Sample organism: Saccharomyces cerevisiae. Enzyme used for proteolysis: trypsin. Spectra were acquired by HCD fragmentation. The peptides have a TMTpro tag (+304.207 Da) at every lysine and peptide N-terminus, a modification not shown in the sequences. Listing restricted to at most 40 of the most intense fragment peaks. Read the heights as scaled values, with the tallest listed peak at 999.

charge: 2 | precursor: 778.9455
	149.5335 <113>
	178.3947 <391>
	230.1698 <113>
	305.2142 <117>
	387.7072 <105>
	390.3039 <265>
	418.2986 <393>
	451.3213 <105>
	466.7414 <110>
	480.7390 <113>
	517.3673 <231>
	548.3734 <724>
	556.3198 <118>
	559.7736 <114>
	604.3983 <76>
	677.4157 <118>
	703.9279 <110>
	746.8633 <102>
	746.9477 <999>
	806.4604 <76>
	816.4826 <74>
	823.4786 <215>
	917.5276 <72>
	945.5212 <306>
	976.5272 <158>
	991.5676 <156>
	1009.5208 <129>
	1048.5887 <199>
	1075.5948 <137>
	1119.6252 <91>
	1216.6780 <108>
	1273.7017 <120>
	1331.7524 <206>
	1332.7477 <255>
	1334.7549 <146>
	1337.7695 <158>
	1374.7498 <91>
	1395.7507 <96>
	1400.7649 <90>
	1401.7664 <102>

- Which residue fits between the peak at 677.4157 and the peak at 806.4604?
  A residue mass of 129.0426, that of glutamate (E), matches the observed gap of 129.0447.

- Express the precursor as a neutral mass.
  In daltons, 1555.876, from (m/z − 1.00728) × 2.

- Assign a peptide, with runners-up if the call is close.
  IVSM[Oxidation]EEPK - secure

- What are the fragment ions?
  whole tag	305.2142
a1	390.3039
b1	418.2986
y1	451.3213
b2	517.3673
y2	548.3734
b3	604.3983
y3	677.4157
parent-64(2+)	746.9477
y4	806.4604
b5-64	816.4826
b6-64	945.5212
y6-64	976.5272
b6	1009.5208
y7-64	1075.5948

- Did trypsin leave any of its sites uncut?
  None.

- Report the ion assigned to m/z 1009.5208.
  m/z 1009.5208, ion b6, the first 6 residues (IVSMEE), charge 1+.

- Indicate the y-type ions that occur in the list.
  y1, y2, y3 and y4.